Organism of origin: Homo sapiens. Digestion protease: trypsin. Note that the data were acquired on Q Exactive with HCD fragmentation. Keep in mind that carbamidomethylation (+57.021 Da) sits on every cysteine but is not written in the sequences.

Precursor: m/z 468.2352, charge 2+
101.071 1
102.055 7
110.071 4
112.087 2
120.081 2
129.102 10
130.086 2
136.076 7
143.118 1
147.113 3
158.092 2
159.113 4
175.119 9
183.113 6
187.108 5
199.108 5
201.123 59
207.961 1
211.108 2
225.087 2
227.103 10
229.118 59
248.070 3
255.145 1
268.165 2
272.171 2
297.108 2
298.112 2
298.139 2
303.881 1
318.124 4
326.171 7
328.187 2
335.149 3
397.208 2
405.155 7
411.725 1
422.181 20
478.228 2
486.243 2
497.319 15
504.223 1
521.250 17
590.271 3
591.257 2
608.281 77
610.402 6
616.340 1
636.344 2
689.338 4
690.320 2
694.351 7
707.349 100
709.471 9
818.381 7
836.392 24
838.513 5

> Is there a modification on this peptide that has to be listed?
Nope.

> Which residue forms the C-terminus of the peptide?
That is arginine (R).

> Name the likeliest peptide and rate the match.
{"VEVSVSCR": "99%"}

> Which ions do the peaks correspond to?
175.119 -> y_1, 335.149 -> y_2, 422.181 -> y_3, 521.250 -> y_4, 608.281 -> y_5, 707.349 -> y_6, 836.392 -> y_7, 229.118 -> b_2, 328.187 -> b_3, 158.092 -> y_1-NH3, 318.124 -> y_2-NH3, 405.155 -> y_3-NH3, 504.223 -> y_4-NH3, 590.271 -> y_5-H2O, 591.257 -> y_5-NH3, 689.338 -> y_6-H2O, 690.320 -> y_6-NH3, 818.381 -> y_7-H2O, 211.108 -> b_2-H2O, 397.208 -> b_4-H2O, 201.123 -> a_2, 159.113 -> internal VS-CO, 187.108 -> internal VS, 248.070 -> internal SC, 102.055 -> immonium E, 112.087 -> immonium R-NH3

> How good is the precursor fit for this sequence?
From the calculated m/z, 468.2344, an error of +1.7 ppm follows.